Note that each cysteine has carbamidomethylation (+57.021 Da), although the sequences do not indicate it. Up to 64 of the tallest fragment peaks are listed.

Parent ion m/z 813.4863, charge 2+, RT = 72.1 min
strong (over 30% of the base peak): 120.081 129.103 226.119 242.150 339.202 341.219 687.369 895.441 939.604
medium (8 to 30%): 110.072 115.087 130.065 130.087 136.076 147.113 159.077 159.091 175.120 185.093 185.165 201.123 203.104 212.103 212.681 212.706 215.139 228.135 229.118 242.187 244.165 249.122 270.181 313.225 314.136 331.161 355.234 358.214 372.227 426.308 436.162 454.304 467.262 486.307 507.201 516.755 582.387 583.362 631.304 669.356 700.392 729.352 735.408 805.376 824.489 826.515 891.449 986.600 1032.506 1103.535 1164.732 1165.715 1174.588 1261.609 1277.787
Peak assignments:
immonium F 120.081
a2 129.103
y2-H2O 203.104
internal-GIA 242.150
a3 242.187
b3 270.181
a4 313.225
y3-H2O 331.161
internal-LPQ 339.202
b4 341.219
internal-GIAL 355.234
internal-PFL 358.214
a5 426.308
b5 454.304
internal-PQLQ 467.262
internal-LKPF 486.307
y6-H2O 669.356
y6 687.369
b8 826.515
b9 939.604
b11 1164.732
b12 1277.787
Top candidate: VGIALKPFLPQLQTT (very strong)
Modifications: none | Theoretical neutral mass: 1624.9552 Da | Precursor mass error: +1.7 ppm | Explained intensity: 46% | Bonds covered: 7 of 14 | Protein: Stalled ribosome sensor GCN1 (gcn1, A0AC58G8S1) | Species: Danio rerio | Observed mass: 1624.958 Da | Specificity: one end was not made by the enzyme | Residues whose order the peaks leave open: V1-I3, K6-F8, P10-Q11, Q13-T15

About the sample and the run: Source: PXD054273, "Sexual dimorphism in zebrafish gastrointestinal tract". The specimen is from Danio rerio. Conditions of this sample: material: gastrointestinal tract. The digesting enzyme was trypsin. Acquisition: HCD on Q Exactive HF.